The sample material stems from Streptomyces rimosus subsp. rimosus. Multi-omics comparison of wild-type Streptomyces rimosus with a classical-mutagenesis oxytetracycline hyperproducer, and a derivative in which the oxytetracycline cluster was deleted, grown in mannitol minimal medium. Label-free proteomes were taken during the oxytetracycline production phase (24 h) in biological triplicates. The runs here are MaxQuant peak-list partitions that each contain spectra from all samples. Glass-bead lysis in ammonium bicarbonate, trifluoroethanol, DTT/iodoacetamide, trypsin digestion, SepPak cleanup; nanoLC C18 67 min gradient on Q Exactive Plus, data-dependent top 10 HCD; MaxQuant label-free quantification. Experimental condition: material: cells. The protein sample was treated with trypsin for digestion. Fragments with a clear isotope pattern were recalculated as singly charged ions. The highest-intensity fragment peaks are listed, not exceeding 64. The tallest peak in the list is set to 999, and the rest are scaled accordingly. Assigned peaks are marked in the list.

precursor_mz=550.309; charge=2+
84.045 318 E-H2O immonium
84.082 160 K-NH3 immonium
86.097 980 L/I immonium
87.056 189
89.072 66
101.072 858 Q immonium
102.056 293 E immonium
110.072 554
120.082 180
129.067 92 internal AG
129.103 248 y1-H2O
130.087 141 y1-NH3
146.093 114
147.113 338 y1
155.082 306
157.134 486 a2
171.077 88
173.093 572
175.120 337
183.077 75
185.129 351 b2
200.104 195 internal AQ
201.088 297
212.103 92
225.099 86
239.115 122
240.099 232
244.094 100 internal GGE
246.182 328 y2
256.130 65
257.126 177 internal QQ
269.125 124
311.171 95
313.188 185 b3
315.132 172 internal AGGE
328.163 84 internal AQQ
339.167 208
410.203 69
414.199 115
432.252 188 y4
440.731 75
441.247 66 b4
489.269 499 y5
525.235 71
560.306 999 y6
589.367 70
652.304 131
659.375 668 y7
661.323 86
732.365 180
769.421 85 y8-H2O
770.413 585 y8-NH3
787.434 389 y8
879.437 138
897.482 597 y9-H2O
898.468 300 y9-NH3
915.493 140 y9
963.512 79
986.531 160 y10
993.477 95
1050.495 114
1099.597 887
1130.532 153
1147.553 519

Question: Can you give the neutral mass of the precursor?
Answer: In daltons, 1098.603, from (m/z − 1.00728) × 2.

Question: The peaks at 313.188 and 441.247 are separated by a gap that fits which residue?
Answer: The spacing comes out at 128.059. That corresponds to glutamine (Q), residue mass 128.059.

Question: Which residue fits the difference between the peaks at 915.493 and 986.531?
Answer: It works out to 71.038, which fits alanine (A) (residue mass 71.037).

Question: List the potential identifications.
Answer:
#1 LAQQVAGGEVK (firm)

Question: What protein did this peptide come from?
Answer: Leupeptin-inactivating enzyme 1 (lieA2, A0ABY3ZF77), residues 239 to 249.

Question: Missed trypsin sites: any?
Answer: There are none.

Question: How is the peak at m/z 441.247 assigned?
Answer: The annotation at m/z 441.247 is b4, which stands for the first 4 residues (LAQQ), charge 1+.